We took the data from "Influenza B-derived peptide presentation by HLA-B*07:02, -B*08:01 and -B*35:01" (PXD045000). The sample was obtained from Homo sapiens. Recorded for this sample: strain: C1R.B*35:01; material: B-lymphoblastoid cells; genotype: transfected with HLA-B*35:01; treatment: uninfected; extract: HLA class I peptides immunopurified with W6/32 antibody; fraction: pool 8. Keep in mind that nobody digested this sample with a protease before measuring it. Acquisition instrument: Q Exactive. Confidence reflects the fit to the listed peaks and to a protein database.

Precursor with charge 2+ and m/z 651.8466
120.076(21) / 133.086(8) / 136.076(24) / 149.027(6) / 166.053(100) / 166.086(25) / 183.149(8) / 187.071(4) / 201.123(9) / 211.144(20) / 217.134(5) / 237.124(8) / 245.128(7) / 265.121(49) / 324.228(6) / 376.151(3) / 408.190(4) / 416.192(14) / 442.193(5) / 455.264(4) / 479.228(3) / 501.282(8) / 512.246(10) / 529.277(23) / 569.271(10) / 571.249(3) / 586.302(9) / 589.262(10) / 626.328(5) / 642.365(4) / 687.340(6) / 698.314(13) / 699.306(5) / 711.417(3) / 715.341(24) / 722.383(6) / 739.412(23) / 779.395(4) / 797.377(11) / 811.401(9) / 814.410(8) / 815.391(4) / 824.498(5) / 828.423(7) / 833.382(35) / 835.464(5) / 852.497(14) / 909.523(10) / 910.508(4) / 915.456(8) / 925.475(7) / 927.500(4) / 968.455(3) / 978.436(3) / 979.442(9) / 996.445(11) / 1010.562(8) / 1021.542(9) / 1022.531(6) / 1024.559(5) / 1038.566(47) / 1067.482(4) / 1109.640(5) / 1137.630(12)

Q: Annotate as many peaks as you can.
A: {"166.053": "y1", "265.121": "y2", "211.144": "b2", "324.228": "b3", "739.412": "b7", "852.497": "b8", "909.523": "b9", "1038.566": "b10", "1137.630": "b11", "201.123": "y2-CH4SO", "376.151": "y3-H2O", "915.456": "y9-CH4SO", "722.383": "b7-NH3", "835.464": "b8-NH3", "1021.542": "b10-NH3", "183.149": "a2", "711.417": "a7", "824.498": "a8", "1010.562": "a10", "1109.640": "a11", "187.071": "internal-GE", "217.134": "internal-PF-CO", "245.128": "internal-PF", "416.192": "internal-PFGN", "455.264": "internal-PIPF", "529.277": "internal-PFGNI", "586.302": "internal-PFGNIG", "626.328": "internal-PIPFGN"}

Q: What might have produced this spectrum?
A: LPIPFGNIGEVM(ox), 99%

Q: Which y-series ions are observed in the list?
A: y1 and y2.